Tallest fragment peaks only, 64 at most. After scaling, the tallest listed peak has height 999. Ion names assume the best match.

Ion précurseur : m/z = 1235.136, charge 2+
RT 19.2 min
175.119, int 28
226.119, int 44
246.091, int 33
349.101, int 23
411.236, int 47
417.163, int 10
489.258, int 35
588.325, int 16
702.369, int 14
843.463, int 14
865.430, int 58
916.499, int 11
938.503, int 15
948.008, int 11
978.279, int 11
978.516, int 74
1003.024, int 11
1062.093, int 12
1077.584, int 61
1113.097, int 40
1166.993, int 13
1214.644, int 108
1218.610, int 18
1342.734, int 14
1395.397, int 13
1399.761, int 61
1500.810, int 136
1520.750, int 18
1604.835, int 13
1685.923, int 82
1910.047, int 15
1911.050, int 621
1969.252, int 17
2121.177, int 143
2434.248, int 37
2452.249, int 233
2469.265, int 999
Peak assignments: 175.119 (y1 +R), 489.258 (y3 +WQ), 588.325 (y4 +V), 702.369 (y5 +N), 865.430 (y6 +Y), 978.516 (y7 +I), 1077.584 (y8 +V), 1214.644 (y9 +H), 1342.734 (y10 +K), 1399.761 (y11 +G), 1500.810 (y12 +T), 1685.923 (y14 +GK), 843.463 (y14++), 1911.050 (y16 +PQ), 2121.177 (y18 +PL), 246.091 (b2 +MN), 349.101 (b3 +C), 1604.835 (b15), 2469.265 (parent), 226.119 (internal PQ), 411.236 (internal PQGK)
Leading candidate: MNCPLPQGKTGKHVIYNVWQR 0.99
Modifications: none
Molecular formula: C110H173N33O28S2
Monoisotopic mass: 2468.2569 Da
Share of listed intensity explained: 84%
Backbone bonds with an ion: 15 of 20
Protein's organism: Pseudomonas aeruginosa
Neutral mass: 2468.257 Da
Order not fixed by the main ion series: M1-N2, P4-L5, P6-Q7, G8-K9, W19-Q20

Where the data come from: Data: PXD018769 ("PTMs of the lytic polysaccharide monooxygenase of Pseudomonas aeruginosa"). The sample derives from Pseudomonas aeruginosa. Experimental condition: material: purified CbpD protein. Protease used: trypsin. MS instrument: Q Exactive.